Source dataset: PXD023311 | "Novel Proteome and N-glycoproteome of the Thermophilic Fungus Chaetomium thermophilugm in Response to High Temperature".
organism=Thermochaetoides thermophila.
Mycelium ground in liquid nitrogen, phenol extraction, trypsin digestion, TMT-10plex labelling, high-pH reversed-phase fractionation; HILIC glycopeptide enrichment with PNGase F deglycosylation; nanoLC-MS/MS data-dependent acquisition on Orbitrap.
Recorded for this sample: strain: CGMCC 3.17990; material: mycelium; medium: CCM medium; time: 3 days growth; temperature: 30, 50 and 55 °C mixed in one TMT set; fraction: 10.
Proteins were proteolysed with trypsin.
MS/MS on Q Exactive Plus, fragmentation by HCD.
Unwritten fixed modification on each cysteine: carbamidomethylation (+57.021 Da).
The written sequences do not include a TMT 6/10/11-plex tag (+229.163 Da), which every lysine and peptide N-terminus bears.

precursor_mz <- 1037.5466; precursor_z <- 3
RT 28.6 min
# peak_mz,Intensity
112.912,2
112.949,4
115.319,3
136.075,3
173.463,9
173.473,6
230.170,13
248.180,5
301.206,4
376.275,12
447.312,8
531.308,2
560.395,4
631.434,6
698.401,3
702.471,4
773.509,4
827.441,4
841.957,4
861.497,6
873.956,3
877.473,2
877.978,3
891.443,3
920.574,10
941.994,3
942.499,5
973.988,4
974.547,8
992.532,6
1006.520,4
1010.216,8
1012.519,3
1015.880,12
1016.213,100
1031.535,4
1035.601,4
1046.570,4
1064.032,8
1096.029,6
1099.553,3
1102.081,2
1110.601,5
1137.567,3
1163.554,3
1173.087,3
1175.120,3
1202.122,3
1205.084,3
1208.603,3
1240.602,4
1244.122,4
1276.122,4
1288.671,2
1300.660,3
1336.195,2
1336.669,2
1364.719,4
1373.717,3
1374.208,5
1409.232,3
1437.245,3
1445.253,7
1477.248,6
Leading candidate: ASM[Oxidation]NLEQGSPEKAEEDFAAALAK
Reliability: very strong
Share of listed intensity explained: 64%; Backbone bonds with an ion: 17 of 22; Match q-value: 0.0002; From protein: Mitochondrial import receptor subunit-like protein (CTHT_0062880, G0SE88); Residues: 376-398; Species: Chaetomium thermophilum; Neutral mass: 3109.618 Da; Order not fixed by the main ion series: S2-M3, N4-L5, G8-S9, P10-E11, A13-E14
Annotation: whole tag at 230.170 | b1 at 301.206 | y1 at 376.275 | y2 at 447.312 | y3 at 560.395 | y4 at 631.434 | b5-CH4SO at 698.401 | y5 at 702.471 | y6 at 773.509 | b6-CH4SO at 827.441 | y12++ at 861.497 | b12++ at 873.956 | b6 at 891.443 | y7 at 920.574 | b14++ at 973.988 | y14++ at 974.547 | b8-CH4SO at 1012.519 | precursor-CH4SO+++ at 1016.213 | precursor-H2O+++ at 1031.535 | y8 at 1035.601 | y16++ at 1046.570 | b16++ at 1096.029 | b9-CH4SO at 1099.553 | y17-NH3++ at 1102.081 | y17++ at 1110.601 | b9 at 1163.554 | y18++ at 1175.120 | b18++ at 1205.084 | b19++ at 1240.602 | b20++ at 1276.122 | y20++ at 1288.671 | y11 at 1364.719